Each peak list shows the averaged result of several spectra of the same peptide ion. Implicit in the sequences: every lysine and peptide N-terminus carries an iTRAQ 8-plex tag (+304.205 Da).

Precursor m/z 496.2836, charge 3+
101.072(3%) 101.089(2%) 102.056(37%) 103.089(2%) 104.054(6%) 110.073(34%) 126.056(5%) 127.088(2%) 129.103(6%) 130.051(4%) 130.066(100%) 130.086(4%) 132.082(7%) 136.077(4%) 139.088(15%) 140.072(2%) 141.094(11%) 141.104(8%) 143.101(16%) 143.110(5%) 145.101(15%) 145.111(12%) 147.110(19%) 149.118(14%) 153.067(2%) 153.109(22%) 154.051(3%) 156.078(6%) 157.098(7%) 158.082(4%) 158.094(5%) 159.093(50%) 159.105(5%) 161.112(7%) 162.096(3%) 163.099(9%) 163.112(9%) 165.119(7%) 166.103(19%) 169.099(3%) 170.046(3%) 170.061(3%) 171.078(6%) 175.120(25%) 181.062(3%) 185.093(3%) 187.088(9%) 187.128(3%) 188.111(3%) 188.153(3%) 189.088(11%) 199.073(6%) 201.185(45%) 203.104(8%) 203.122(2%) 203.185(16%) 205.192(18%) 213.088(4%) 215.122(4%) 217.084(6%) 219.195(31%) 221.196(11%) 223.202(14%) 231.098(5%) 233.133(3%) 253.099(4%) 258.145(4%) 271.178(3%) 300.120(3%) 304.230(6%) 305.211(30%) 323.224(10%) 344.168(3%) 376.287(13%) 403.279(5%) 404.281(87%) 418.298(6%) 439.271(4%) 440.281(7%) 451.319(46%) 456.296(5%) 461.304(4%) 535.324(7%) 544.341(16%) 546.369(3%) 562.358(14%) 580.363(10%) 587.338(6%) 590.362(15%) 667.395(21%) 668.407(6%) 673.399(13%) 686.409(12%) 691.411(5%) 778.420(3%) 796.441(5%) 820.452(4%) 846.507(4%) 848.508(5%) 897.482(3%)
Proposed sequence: VWTESEK (prob. 0.99)
Calculated mass: 1485.8289 Da; Share of listed intensity explained: 32%; Backbone bonds with an ion: 6 of 6; Order not fixed by the main ion series: none
Assigned peaks: 404.281 is b1, 159.093 is Imm-W, 451.319 is y1, 102.056 is Imm-E, 305.211 is whole tag, 667.395 is y3, 590.362 is b2, 562.358 is y2-H2O, 673.399 is b3-H2O, 376.287 is a1, 580.363 is y2, 668.407 is y3 isotope, 691.411 is b3, 796.441 is y4, 820.452 is b4, 778.420 is y4-H2O, 897.482 is y5

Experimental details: Source species: Escherichia coli. The peptide ions were fragmented by HCD.